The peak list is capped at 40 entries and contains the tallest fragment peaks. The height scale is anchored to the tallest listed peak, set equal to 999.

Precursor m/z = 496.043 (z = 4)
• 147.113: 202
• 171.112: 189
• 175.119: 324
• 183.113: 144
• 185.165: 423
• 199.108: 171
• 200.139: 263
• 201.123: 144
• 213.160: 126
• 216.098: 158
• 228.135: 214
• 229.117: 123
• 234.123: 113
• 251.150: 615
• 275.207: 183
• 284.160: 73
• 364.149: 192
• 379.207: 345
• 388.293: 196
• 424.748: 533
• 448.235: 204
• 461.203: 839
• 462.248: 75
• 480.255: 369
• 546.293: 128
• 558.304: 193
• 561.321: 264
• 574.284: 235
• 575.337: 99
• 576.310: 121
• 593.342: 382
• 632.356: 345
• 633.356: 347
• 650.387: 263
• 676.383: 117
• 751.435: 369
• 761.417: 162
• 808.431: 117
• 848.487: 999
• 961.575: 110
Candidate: LHQTLTNIVIPTFDIKK [near certain]
Calculated mass: 1980.1408 Da | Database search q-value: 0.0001 | Precursor neutral mass: 1980.143 Da | Order not fixed by the main ion series: L1-H2, T6-N7, I8-V9, F13-D14
Peak assignments:
• 147.113: 202 [y(1)]
• 171.112: 189 [internal PT-28]
• 175.119: 324 [?]
• 183.113: 144 [?]
• 185.165: 423 [internal IV-28]
• 199.108: 171 [internal PT]
• 200.139: 263 [internal NI-28]
• 201.123: 144 [internal DI-28]
• 213.160: 126 [internal IV]
• 216.098: 158 [internal TN]
• 228.135: 214 [internal NI]
• 229.117: 123 [internal DI]
• 234.123: 113 [?]
• 251.150: 615 [b(2)]
• 275.207: 183 [y(2)]
• 284.160: 73 [?]
• 364.149: 192 [internal TFD]
• 379.207: 345 [b(3)]
• 388.293: 196 [y(3)]
• 424.748: 533 [y(7)(2+)]
• 448.235: 204 [?]
• 461.203: 839 [internal PTFD]
• 462.248: 75 [b(4)-18]
• 480.255: 369 [b(4)]
• 546.293: 128 [?]
• 558.304: 193 [?]
• 561.321: 264 [?]
• 574.284: 235 [internal PTFDI]
• 575.337: 99 [?]
• 576.310: 121 [b(5)-17]
• 593.342: 382 [b(5)]
• 632.356: 345 [?]
• 633.356: 347 [y(5)-17]
• 650.387: 263 [y(5)]
• 676.383: 117 [b(6)-18]
• 751.435: 369 [y(6)]
• 761.417: 162 [?]
• 808.431: 117 [b(7)]
• 848.487: 999 [y(7)]
• 961.575: 110 [y(8)]

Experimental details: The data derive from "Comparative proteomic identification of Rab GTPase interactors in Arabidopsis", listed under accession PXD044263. Sample source (organism): Arabidopsis thaliana. Recorded for this sample: strain: Col-0; material: roots; treatment: naphthyl acetic acid; dose: 5 µM; time: 3 days after treatment (17 days growth); medium: 0.3x Murashige and Skoog, 1% sucrose, liquid; extract: anti-GFP co-immunoprecipitation of crosslinked microsomes. Digestion enzyme: trypsin. These spectra were measured on Q Exactive.